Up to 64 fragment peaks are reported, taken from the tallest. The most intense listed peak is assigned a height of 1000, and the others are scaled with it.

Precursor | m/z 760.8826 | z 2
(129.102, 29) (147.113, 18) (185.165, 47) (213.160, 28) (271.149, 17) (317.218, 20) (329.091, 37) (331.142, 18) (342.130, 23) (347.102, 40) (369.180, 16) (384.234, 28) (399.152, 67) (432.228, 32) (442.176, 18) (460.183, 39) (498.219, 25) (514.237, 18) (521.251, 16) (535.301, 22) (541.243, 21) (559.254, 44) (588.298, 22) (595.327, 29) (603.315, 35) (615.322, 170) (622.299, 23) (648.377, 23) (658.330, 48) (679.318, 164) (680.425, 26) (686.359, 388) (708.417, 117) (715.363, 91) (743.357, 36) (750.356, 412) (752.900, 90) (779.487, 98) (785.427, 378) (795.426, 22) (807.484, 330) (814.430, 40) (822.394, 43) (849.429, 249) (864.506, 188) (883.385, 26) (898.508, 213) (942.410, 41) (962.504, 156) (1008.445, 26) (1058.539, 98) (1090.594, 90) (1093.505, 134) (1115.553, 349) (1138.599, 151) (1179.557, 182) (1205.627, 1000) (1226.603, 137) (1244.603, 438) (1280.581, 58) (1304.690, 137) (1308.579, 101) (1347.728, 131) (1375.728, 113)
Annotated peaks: 521.251 -> y5, 622.299 -> y6, 679.318 -> y7, 750.356 -> y8, 849.429 -> y9, 962.504 -> y10, 1179.557 -> y12, 213.160 -> b2, 559.254 -> b5, 615.322 -> y7-CH4SO, 686.359 -> y8-CH4SO, 785.427 -> y9-CH4SO, 898.508 -> y10-CH4SO, 1058.539 -> y11-CH4SO, 1244.603 -> y13-CH4SO, 541.243 -> b5-H2O, 185.165 -> a2
Proposed peptide: LVEGC(+57.02)LVAGTAM(+15.99)GAR
Probability: 99%
PTMs: carbamidomethylation on C5 and oxidation on M12; Formula: C62H109N19O21S2; Protein: NADH dehydrogenase [ubiquinone] flavoprotein 1, mitochondrial (PPAR00522_LOCUS14001, A0A7S0V3A3); Protein positions: 143-157; Precursor neutral mass: 1519.751 Da
Probable second peptide in the scan: NRIPGGIVGPEDVAK [z=2] - 147.113 -> y1, 271.149 -> b2, 317.218 -> y3, 384.234 -> b3, 595.327 -> b6, 708.417 -> b7, 715.363 -> y7, 807.484 -> b8, 814.430 -> y8, 864.506 -> b9, 1090.594 -> b11, 1205.627 -> b12, 1304.690 -> b13, 1375.728 -> b14

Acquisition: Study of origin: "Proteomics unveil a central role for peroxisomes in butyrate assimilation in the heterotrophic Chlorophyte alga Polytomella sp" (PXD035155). The sample is from Polytomella sp. SAG 198.80. Sample conditions: strain: SAG 198.80; material: cells; medium: HBP medium with butyrate (1 gC/L); time: exponential growth phase. Protease for the digest: trypsin. Acquisition was done on Q Exactive HF.